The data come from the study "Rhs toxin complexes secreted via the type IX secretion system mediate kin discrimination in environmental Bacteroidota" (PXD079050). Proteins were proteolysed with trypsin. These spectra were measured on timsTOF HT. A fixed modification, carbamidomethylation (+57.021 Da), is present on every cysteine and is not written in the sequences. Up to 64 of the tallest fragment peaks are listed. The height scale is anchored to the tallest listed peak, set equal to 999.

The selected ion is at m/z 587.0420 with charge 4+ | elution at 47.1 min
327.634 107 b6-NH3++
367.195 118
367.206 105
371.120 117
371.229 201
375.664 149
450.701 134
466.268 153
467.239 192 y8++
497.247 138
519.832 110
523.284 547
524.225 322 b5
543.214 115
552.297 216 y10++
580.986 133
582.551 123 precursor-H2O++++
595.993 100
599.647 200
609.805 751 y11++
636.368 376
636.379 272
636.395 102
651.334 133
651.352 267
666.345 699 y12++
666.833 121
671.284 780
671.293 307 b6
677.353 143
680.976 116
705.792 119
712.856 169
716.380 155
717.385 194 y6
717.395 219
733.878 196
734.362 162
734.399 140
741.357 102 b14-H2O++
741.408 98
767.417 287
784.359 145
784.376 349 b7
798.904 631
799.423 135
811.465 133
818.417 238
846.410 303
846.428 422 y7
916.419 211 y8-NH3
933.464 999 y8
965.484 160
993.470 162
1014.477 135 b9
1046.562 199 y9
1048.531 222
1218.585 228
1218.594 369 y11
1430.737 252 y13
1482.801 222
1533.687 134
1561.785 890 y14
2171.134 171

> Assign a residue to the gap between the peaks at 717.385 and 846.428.
That is a gap of 129.043, so it matches glutamate (E) (residue mass 129.043).

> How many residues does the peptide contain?
It has 21 residues.

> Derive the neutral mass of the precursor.
2344.139 Da, obtained as 4 × (m/z − 1.00728).

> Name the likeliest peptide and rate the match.
GHSQNFLMVLDGISEEDAVKR
Conf.: 99%

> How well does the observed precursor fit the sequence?
From the calculated m/z, 587.0443, an error of -3.9 ppm follows.

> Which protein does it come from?
DinB family protein (D1632_12825, A0A3M7L6W8), residues 18 to 38; number of other genes with the same peptide: 1.

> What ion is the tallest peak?
The peak at m/z 933.464 is y8: the last 8 residues (SEEDAVKR), charge 1+.